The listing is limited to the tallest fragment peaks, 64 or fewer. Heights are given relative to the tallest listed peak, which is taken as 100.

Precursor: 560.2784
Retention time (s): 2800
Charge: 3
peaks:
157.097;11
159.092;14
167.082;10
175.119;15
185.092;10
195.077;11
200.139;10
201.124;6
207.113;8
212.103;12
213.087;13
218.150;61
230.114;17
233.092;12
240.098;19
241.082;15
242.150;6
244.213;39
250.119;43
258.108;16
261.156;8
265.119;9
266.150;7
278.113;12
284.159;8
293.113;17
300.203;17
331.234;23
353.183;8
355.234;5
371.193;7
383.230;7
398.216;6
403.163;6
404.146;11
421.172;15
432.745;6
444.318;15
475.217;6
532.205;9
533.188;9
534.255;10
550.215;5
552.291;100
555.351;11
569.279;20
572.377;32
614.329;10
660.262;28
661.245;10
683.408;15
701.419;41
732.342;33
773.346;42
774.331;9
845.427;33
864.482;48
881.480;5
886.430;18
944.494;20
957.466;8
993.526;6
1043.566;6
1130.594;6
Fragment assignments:
261.156  y3
398.216  y4
569.279  y6
732.342  y7
845.427  y8
944.494  y9
1043.566  y10
1130.594  y11
614.329  y12^2+
278.113  b2
532.205  b5-17
250.119  a2
Sequence: NYSSPSVVLYGNHGGK (prob. 0.99)
Modified residues: none
Monoisotopic mass: 1677.8111 Da
Explained intensity: 19%
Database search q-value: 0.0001
From protein: dolichyl-diphosphooligosaccharide--protein glycotransferase (EHI_011940, C4LTI8)
Protein positions: 507-522
Species: Entamoeba histolytica
Measured neutral mass: 1677.813 Da
Residues the ladder does not order: N1-Y2, G11-N12, G14-K16

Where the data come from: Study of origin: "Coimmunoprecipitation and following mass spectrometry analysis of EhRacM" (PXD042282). The origin of the sample is Entamoeba histolytica HM-1:IMSS. Recorded for this sample: strain: HM-1:IMSS; material: trophozoites; genotype: empty vector (pEhEx-HA mock); treatment: DSP crosslinking; medium: BIS medium; extract: anti-HA co-immunoprecipitation eluate. Cleavage enzyme: trypsin. The instrument was Orbitrap Fusion Lumos.